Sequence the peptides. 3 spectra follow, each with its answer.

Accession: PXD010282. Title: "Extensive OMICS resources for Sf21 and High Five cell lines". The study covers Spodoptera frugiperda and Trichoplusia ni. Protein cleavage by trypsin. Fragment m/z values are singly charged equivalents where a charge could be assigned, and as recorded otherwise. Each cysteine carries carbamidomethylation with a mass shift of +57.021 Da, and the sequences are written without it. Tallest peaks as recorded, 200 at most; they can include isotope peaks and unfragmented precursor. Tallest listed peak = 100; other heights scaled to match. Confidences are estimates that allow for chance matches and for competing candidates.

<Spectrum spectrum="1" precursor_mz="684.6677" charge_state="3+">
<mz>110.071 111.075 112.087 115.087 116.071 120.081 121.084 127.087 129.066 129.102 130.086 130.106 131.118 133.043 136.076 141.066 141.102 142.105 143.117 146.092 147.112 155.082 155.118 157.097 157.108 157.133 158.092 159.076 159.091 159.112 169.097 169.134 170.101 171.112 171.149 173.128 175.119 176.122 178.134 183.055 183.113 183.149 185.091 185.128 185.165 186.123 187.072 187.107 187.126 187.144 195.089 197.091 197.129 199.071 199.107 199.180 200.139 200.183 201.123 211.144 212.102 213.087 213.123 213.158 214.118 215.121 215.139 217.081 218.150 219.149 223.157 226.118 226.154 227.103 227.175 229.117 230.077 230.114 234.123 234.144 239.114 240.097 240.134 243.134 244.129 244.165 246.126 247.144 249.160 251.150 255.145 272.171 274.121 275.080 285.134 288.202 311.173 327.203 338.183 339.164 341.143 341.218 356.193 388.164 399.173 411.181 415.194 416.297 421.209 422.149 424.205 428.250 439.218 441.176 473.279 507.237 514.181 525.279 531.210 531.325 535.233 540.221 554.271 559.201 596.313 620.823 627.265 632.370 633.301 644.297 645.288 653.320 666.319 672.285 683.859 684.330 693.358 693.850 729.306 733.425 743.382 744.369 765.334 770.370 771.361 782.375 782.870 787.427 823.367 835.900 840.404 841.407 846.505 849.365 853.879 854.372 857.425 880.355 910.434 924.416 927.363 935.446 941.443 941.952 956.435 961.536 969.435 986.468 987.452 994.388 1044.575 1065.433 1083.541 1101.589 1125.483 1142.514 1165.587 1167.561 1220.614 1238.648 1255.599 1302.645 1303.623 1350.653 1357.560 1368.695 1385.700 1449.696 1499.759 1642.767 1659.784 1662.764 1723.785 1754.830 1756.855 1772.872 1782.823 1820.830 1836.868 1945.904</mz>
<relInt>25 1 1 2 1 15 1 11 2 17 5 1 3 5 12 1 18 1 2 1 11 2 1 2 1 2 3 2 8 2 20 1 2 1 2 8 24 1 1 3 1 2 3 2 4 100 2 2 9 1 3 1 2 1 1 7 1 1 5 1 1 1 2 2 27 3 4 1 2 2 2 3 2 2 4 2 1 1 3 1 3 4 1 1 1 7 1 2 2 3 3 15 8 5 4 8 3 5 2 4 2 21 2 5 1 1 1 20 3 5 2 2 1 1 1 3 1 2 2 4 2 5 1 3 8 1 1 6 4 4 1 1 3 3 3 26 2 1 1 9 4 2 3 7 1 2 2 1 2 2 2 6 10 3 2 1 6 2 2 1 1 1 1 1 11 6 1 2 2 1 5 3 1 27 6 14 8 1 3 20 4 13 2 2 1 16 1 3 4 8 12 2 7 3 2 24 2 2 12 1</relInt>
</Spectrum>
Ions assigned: y1 +R 175.119; y2 +L 288.202; y3 +K 416.297; y4 +D 531.325; y5 +T 632.370; y6 +T 733.425; y7 +L 846.505; y8 +D 961.536; y10 +GM(+15.99) 1165.587; y11 +H 1302.645; y13^2 +NF 782.375; y14 +C 1723.785; y15 +L 1836.868; b2 +NV 214.118; b3 +L 327.203; y1-H2O 157.108; y1-NH3 158.092; y3-NH3^2 200.139; y10-CH4SO 1101.589; y11-CH4SO 1238.648; y13-CH4SO 1499.759; y14-CH4SO 1659.784; y14-NH3^2 853.879; y15-CH4SO 1772.872; y15-NH3^2 910.434; b2-NH3 197.091; b8-H2O 924.416; a2 186.123; int LCN 388.164; int CNF 422.149; int LCNF 535.233; imm H 110.071; imm R-NH3 112.087; imm F 120.081; imm C(cam) 133.043; imm H iso1 111.075; imm F iso1 121.084; y1 iso1 176.122; a2 iso1 187.126; b2 iso1 215.121; y13^2 iso1 782.870
Leading candidate: NVLCNFHGM(+15.99)DLTTDKLR as its M+2 isotope
Estimated confidence: 0.99
Runners-up: n/a
Molecular formula: C86H140N26O28S2; Calculated monoisotopic mass: 2048.9772 Da; Intensity explained: 44%; Bond coverage: 13 of 16; Taxon: Spodoptera frugiperda

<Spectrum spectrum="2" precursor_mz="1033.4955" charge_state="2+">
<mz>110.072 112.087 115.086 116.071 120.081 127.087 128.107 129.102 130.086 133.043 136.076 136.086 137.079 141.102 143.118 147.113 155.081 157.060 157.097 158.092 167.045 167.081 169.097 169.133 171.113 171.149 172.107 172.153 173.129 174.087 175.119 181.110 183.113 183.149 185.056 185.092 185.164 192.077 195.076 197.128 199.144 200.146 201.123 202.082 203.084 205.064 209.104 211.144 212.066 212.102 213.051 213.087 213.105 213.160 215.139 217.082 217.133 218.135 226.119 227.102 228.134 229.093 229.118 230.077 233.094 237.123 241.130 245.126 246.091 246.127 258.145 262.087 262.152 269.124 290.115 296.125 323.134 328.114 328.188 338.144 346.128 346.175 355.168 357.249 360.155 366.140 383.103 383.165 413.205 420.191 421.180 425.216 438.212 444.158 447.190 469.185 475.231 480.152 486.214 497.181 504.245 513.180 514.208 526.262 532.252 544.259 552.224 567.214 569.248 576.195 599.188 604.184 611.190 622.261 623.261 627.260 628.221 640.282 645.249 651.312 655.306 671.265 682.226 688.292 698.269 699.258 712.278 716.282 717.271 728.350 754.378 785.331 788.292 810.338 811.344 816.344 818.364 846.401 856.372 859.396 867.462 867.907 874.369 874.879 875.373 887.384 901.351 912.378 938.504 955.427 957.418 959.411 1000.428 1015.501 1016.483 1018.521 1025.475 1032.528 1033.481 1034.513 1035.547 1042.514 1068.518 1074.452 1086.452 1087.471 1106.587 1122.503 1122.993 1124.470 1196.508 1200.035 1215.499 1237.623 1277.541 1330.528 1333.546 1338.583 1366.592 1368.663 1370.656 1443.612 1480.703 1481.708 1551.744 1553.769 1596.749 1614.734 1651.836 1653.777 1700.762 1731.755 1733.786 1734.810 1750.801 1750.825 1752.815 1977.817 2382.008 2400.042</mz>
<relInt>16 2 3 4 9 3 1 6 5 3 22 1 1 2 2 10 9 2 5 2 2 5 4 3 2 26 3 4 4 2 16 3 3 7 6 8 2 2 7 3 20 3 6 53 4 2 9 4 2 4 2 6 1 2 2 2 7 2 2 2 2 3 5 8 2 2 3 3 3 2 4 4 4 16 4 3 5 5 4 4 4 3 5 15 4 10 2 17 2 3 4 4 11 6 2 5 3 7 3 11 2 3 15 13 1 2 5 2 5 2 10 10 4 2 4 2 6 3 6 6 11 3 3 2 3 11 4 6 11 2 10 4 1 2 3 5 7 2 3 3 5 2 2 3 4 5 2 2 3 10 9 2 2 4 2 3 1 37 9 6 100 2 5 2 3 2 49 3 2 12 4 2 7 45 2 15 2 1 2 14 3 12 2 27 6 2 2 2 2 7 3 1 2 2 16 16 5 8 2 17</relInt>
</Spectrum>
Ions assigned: y1 +R 175.119; y2 +S 262.152; y3 +Y 425.216; y4 +T 526.262; y5 +E 655.306; y6 +V 754.378; y7 +L 867.462; y8 +A 938.504; y9 +P 1035.547; y10 +A 1106.587; y11 +M 1237.623; y12 +M 1368.663; y14 +NN 1596.749; y15 +G 1653.777; y16 +P 1750.825; b2 +SN 202.082; b9 959.411; y1-NH3 158.092; y2-NH3 245.126; y9-NH3 1018.521; y16-NH3 1733.786; b2-NH3 185.056; b8-NH3 811.344; a2 174.087; int PGN 269.124; int PGNN 383.165; int PGNNM 514.208; int PGNNMM 645.249; imm R-NH3 112.087; imm Y 136.076; imm Y iso1 137.079; b2 iso1 203.084
Leading candidate: SNIPGNNMMAPALVETYSR as its M+1 isotope
Estimated confidence: 0.99
Runners-up: n/a
Molecular formula: C87H141N25O29S2; Calculated monoisotopic mass: 2063.9768 Da; Intensity explained: 36%; Bond coverage: 16 of 18

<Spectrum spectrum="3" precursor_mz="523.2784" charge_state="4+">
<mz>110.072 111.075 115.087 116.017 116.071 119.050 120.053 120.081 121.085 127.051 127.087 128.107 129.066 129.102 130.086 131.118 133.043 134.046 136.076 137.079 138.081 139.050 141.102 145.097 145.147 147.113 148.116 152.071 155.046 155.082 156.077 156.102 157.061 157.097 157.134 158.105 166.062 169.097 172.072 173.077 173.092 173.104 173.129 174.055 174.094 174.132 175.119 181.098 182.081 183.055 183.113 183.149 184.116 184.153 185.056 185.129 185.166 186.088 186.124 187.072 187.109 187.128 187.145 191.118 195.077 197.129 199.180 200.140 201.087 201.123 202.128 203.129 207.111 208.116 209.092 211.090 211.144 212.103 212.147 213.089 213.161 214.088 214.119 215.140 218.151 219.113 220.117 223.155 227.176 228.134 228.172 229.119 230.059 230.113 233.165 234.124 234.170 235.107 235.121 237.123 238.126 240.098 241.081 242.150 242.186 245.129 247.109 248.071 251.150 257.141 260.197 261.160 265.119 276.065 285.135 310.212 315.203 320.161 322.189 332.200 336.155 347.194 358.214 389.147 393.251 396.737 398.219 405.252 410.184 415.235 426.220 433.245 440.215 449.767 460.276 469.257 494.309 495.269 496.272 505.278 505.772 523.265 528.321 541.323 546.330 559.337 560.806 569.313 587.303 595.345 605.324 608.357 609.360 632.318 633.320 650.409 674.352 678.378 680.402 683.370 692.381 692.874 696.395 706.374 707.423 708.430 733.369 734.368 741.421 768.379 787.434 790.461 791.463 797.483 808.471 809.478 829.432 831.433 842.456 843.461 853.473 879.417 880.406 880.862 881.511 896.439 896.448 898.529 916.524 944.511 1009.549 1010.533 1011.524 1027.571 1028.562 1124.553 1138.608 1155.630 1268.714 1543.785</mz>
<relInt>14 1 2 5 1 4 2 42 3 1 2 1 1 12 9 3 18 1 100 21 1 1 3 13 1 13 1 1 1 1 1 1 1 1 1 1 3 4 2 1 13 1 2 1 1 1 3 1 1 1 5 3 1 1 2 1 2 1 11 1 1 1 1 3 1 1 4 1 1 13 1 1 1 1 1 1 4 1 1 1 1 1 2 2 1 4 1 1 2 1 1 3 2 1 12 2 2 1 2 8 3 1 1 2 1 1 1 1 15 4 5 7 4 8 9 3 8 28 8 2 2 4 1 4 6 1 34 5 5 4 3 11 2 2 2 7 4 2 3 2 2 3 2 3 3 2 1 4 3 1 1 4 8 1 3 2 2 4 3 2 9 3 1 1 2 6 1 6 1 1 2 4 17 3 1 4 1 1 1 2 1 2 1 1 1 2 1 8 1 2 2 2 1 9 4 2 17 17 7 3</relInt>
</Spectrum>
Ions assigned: y1 +K 147.113; y2 +I 260.197; y4 +PH 494.309; y5 +R 650.409; y6 +F 797.483; y7 +T 898.529; y7^2 449.767; y8 +E 1027.571; y9 +Q 1155.630; y10 +I 1268.714; y11^2 +D 692.381; y12 +C 1543.785; b2 +TA 173.092; b3 +F 320.161; b4 +L 433.245; b5 +L 546.330; y1-H2O 129.102; y1-NH3 130.086; y2-H2O 242.186; y7-NH3 881.511; y8-H2O^2 505.278; y8-NH3^2 505.772; y9-NH3 1138.608; y9-H2O^2 569.313; y11-H2O^2 683.370; b2-H2O 155.082; b4-H2O 415.235; b5-H2O 528.321; a2 145.097; a4 405.252; int AFL 332.200; int LCD 389.147; imm H 110.072; imm F 120.081; imm C(cam) 133.043; imm H iso1 111.075; imm F iso1 121.085; imm C(cam) iso1 134.046; y1 iso1 148.116
Leading candidate: TAFLLCDIQETFRPHIK as its M+1 isotope
Estimated confidence: 0.99
Runners-up: n/a
Molecular formula: C95H149N25O26S; Calculated monoisotopic mass: 2088.0826 Da; Intensity explained: 36%; Bond coverage: 14 of 16; Taxon: Spodoptera frugiperda